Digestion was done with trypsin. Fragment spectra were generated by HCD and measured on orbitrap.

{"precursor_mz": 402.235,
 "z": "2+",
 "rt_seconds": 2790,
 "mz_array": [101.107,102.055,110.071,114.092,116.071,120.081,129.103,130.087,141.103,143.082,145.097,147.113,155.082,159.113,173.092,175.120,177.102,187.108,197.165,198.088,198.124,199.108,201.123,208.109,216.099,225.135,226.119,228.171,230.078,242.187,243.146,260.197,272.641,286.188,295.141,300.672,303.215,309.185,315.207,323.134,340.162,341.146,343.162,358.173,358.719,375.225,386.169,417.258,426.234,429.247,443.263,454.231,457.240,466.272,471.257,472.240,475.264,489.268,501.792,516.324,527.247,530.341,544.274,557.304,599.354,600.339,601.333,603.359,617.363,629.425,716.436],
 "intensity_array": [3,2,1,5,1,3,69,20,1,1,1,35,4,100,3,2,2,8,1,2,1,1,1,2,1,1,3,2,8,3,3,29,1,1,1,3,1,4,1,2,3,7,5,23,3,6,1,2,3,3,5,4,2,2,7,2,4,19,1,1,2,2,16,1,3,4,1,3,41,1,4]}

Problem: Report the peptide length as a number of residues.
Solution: Residues: 7.

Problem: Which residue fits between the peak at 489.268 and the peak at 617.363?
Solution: The residue mass of lysine (K) is 128.095, which matches the gap of 128.095.

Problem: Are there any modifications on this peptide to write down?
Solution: No, there is none to report.

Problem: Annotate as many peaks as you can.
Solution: 147.113 y1+ | 260.197 y2+ | 375.225 y3+ | 489.268 y4+ | 617.363 y5+ | 309.185 y5++ | 716.436 y6+ | 358.719 y6++ | 187.108 b2+ | 315.207 b3+ | 429.247 b4+ | 544.274 b5+ | 272.641 b5++ | 129.103 y1-H2O+ | 130.087 y1-NH3+ | 242.187 y2-H2O+ | 471.257 y4-H2O+ | 472.240 y4-NH3+ | 599.354 y5-H2O+ | 600.339 y5-NH3+ | 300.672 y5-NH3++ | 527.247 b5-NH3+ | 159.113 a2+ | 228.171 VK internal | 230.078 ND internal | 243.146 KN internal | 343.162 NDL internal | 358.173 KND internal | 457.240 VKND internal | 101.107 immonium K

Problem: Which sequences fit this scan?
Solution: SVKNDLK
Estimated confidence: 0.99
Runners-up: none found

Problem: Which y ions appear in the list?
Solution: y1, y2, y3, y4, y5 and y6.

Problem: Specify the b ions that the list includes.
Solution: b2, b3, b4 and b5.